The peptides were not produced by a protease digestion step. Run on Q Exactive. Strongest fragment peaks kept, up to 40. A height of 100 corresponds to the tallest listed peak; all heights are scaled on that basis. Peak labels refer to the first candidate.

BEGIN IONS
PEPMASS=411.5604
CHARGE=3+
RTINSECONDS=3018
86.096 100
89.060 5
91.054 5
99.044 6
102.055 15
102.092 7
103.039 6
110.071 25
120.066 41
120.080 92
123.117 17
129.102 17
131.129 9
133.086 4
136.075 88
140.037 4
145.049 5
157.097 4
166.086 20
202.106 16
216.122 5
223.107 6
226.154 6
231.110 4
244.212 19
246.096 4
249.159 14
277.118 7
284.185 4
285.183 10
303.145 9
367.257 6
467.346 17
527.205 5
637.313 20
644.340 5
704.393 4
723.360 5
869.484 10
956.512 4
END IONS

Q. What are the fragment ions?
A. Imm-L/I (86.10), Imm-E (102.06), Imm-H (110.07), Imm-F (120.08), Imm-Y (136.08), y1 (166.09), internal PK (226.15), a2 (249.16), y2 (303.15), y5 (644.34), y7 (869.48), y8 (956.51)

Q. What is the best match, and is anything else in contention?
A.
#1 LYSPKIEVHF, 0.99

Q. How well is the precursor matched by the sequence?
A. The expected m/z is 411.5606, making the error -0.6 ppm.